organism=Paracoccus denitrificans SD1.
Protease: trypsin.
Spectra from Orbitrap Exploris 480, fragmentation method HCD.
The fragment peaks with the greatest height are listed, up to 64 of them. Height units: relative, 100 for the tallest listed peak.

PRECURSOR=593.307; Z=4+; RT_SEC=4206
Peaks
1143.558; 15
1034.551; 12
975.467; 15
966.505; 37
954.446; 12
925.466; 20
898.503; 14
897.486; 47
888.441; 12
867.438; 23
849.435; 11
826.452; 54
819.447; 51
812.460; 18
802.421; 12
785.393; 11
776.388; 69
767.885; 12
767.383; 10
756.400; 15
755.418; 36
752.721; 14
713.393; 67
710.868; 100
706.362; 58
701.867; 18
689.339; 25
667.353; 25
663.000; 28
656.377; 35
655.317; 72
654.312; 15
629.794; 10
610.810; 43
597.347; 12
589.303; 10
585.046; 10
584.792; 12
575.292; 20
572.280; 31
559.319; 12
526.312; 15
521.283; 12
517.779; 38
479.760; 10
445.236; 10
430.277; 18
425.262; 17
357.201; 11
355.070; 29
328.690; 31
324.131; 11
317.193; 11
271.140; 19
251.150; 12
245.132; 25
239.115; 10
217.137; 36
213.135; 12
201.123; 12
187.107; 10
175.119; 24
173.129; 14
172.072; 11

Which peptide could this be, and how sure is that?
* NGVLHGGAIMSLADHAAGTATHLR (0.99)

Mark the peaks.
m/z 172.072: b(2)
m/z 173.129: internal SL-CO
m/z 175.119: y(1)
m/z 201.123: internal SL
m/z 213.135: y(3)^2
m/z 217.137: internal IM-CO
m/z 239.115: internal TH
m/z 245.132: internal IM
m/z 251.150: internal LH
m/z 271.140: b(3)
m/z 324.131: internal ADH
m/z 425.262: y(3)
m/z 445.236: y(13)^3
m/z 517.779: y(10)^2
m/z 521.283: b(5)
m/z 526.312: y(4)
m/z 575.292: y(11)^2
m/z 597.347: y(5)
m/z 610.810: y(12)^2
m/z 663.000: y(20)^3
m/z 667.353: y(13)^2
m/z 689.339: b(8)-NH3
m/z 701.867: y(14)-H2O^2
m/z 706.362: b(8)
m/z 710.868: y(14)^2
m/z 752.721: y(23)^3
m/z 755.418: y(7)
m/z 767.383: y(15)-H2O^2
m/z 767.885: y(15)-H2O^2 13C
m/z 776.388: y(15)^2
m/z 802.421: b(9)-NH3
m/z 819.447: b(9)
m/z 826.452: y(8)
m/z 888.441: y(18)-NH3^2
m/z 897.486: y(9)
m/z 925.466: y(19)^2
m/z 1034.551: y(10)

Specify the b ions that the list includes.
b2, b3, b5, b8 and b9.

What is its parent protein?
Thioesterase domain-containing protein (Pden_2725, A1B5L5), residues 46 to 69.

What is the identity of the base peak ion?
That's y(14)^2 at m/z 710.868, in other words the last 14 residues (SLADHAAGTATHLR), charge 2+.